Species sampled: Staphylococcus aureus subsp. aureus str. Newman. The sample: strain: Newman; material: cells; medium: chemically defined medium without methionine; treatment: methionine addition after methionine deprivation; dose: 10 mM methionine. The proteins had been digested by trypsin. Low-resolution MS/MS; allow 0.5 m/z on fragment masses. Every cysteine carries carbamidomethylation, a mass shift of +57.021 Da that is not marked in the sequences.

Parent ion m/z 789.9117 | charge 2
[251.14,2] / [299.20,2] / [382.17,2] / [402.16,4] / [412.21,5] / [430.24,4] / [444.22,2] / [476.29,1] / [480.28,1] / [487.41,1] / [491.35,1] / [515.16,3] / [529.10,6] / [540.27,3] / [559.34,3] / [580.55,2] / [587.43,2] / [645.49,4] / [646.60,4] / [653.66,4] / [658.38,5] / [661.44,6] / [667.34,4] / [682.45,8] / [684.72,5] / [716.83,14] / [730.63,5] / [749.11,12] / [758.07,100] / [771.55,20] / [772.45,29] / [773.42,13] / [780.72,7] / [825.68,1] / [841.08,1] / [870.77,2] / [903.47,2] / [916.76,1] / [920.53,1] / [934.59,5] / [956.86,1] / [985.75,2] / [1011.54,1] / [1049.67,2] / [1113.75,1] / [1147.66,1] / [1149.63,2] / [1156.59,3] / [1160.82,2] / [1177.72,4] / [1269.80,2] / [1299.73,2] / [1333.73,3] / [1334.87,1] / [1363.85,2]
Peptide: SKADQDKM(+15.99)TQALVK (very high, 99%)
Mods: oxidation on M8
Chemical formula: C65H115N19O24S
Matched intensity: 17%
Backbone bonds with an ion: 6 of 13
Protein match: Elongation factor G (fusA, A6QEJ9)
Protein positions: 416-429
Protein's organism: Staphylococcus aureus
Neutral mass: 1577.809 Da
Peak identities:
- 430.24: y4
- 934.59: y8
- 1177.72: y10
- 682.45: y12^2
- 402.16: b4
- 645.49: b6
- 1149.63: b10
- 1333.73: b12
- 716.83: b13^2
- 412.21: y4-18
- 540.27: y5-18
- 1334.87: b12 isotope